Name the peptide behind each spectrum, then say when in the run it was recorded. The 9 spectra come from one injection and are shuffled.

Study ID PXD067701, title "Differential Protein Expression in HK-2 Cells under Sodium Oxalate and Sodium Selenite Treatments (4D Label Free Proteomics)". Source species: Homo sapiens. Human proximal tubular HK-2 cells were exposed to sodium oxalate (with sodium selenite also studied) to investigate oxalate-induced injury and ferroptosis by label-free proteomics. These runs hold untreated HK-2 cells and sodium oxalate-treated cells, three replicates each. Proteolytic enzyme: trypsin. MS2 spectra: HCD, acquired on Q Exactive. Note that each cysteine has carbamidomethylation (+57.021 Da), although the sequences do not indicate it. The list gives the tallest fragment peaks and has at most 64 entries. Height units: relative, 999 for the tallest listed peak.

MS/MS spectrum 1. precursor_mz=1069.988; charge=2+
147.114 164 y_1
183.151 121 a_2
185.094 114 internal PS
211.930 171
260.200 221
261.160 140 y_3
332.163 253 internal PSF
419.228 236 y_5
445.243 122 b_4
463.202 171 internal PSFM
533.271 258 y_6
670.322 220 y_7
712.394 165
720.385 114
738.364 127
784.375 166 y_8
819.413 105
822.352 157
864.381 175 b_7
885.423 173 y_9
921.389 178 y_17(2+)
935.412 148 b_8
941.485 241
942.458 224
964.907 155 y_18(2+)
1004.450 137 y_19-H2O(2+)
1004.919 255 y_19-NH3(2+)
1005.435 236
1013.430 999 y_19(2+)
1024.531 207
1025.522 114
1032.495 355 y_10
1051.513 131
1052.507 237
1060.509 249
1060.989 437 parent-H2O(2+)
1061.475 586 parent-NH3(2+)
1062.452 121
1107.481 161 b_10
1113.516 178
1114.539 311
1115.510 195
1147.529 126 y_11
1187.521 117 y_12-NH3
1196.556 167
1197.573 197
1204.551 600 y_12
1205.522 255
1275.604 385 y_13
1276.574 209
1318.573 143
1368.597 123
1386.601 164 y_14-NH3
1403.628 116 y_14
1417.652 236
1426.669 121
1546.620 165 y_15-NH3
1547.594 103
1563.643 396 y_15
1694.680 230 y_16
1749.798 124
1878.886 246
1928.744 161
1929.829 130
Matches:
* IPSFMCQAGDFTNHNGTGGK [99%]
Recorded at 43.7 min

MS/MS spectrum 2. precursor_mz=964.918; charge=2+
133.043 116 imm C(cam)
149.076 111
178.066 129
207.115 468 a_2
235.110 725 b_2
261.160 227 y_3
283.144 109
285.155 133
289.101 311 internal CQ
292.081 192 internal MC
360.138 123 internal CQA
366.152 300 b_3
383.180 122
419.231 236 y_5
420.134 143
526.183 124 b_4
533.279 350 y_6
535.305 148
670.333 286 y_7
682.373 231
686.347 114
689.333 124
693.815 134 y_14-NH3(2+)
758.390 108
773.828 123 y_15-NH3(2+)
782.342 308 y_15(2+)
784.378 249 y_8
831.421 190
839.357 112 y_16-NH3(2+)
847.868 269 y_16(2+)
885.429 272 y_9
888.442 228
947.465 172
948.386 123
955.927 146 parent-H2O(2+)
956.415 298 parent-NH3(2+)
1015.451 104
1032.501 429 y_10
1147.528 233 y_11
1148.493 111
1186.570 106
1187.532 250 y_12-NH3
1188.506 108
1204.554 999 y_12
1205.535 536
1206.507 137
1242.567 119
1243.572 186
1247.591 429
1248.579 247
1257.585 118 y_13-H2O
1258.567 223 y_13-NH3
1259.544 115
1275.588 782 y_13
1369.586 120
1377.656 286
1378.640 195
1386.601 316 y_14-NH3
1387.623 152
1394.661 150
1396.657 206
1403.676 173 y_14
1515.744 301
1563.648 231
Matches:
* SFMCQAGDFTNHNGTGGK [99%]
Recorded at 21.8 min

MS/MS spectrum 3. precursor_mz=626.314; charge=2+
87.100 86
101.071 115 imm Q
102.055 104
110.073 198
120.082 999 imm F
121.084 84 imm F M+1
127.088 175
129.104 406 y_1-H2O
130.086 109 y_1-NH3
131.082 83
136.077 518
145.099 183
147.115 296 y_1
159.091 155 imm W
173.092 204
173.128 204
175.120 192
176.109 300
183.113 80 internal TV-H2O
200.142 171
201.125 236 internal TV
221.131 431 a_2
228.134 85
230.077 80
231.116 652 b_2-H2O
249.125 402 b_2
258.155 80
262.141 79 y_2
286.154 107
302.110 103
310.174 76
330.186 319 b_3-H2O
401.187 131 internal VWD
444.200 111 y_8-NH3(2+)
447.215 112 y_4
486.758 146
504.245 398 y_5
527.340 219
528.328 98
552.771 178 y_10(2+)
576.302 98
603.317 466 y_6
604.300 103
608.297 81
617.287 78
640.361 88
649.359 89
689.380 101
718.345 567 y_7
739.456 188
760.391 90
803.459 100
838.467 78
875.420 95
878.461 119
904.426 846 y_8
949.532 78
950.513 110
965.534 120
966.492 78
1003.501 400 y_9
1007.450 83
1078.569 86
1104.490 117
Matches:
* FTVWDVGGQDK [99%]
Recorded at 51.6 min

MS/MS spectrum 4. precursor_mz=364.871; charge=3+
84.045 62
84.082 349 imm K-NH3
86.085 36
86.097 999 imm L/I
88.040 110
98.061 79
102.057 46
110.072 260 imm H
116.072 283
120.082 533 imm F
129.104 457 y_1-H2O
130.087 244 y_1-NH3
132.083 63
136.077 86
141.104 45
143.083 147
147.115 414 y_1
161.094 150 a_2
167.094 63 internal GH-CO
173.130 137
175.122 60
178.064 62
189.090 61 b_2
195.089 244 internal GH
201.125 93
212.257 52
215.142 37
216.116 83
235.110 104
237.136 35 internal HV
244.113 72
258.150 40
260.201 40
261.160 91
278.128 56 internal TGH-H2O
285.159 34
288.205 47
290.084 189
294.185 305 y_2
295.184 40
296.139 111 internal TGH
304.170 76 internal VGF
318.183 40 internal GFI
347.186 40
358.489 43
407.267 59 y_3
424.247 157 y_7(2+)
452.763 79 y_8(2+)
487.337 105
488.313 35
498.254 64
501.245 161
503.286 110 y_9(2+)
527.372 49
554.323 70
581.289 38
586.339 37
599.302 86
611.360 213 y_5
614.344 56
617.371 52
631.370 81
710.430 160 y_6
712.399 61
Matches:
* STGHVGFIFK [99%]
Recorded at 29.8 min

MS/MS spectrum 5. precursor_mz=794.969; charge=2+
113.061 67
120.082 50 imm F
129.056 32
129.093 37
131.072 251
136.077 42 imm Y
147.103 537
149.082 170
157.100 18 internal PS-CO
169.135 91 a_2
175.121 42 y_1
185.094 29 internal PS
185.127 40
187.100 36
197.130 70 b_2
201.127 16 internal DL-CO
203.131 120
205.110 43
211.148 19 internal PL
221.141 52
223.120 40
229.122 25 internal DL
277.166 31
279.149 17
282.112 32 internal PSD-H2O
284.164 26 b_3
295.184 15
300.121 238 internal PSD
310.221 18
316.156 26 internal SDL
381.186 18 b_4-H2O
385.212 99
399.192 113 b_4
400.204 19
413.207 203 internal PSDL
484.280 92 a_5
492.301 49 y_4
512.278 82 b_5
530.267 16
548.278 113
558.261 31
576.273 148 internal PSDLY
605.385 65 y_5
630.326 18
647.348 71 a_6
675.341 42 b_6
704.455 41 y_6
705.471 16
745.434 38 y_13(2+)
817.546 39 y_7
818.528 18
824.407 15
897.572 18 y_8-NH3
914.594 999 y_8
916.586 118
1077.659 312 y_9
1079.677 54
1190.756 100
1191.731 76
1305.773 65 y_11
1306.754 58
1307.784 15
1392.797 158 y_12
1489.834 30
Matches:
* VPSDLYPLVLGFLR [99%]
Recorded at 143.1 min

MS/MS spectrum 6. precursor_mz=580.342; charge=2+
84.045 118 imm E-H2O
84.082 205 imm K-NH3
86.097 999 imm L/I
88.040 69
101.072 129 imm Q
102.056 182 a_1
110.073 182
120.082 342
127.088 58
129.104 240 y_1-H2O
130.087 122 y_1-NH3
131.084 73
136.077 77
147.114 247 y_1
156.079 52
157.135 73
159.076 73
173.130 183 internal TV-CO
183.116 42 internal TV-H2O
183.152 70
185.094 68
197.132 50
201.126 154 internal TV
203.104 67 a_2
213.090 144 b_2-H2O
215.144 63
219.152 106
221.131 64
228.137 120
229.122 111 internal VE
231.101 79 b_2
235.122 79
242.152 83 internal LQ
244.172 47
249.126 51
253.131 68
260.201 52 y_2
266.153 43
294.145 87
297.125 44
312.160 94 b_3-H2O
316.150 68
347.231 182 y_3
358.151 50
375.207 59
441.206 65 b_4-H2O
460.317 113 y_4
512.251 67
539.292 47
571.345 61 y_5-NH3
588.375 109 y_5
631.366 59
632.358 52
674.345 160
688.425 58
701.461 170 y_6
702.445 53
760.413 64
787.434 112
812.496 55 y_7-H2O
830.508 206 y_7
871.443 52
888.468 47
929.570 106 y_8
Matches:
* ETVELQISLK [99%]
Recorded at 57.6 min

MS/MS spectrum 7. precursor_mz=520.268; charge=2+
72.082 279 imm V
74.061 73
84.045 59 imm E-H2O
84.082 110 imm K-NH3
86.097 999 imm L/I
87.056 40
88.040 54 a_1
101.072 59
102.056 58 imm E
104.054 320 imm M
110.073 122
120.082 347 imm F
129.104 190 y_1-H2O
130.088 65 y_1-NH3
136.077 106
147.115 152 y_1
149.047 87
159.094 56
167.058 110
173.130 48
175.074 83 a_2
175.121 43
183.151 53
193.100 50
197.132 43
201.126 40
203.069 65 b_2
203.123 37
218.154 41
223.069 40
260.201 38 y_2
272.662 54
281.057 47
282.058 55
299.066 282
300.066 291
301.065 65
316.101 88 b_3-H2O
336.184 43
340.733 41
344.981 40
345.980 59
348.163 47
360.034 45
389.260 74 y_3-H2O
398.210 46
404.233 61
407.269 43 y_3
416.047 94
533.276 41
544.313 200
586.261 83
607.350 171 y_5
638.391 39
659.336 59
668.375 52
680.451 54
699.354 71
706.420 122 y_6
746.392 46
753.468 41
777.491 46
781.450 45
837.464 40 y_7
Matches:
* DSMVAEFLK [99%]
Recorded at 75.8 min

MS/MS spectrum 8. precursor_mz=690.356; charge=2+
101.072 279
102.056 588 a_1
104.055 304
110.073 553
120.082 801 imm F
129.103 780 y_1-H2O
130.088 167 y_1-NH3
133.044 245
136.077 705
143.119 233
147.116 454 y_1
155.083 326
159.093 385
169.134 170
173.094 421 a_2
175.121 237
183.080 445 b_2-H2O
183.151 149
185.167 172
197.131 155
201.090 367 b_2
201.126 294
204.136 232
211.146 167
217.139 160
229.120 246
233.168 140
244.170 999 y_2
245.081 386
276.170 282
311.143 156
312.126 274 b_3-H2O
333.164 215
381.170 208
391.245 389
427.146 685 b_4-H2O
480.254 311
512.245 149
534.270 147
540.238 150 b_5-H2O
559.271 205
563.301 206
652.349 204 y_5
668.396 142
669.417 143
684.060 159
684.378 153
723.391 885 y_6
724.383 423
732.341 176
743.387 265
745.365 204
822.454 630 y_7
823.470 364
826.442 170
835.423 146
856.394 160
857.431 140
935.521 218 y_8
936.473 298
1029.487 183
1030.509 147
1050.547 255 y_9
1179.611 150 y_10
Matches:
* EAEDLVANFFPK [99%]
Recorded at 99.3 min

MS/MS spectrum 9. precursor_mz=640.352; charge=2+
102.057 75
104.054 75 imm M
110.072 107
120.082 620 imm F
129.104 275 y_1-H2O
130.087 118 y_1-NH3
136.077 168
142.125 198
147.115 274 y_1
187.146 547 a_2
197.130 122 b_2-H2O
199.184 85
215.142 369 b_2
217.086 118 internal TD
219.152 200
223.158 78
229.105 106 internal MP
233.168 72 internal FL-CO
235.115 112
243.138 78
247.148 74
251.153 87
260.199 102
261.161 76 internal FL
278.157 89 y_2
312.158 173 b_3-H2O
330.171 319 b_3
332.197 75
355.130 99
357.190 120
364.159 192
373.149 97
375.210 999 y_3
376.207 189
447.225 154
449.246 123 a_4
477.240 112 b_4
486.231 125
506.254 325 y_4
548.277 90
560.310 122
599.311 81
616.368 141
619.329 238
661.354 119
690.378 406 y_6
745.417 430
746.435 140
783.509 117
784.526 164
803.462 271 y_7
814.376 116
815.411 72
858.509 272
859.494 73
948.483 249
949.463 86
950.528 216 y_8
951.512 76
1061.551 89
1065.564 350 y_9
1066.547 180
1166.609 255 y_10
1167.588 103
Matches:
* ITDFLALMPMK [99%]
Recorded at 129.0 min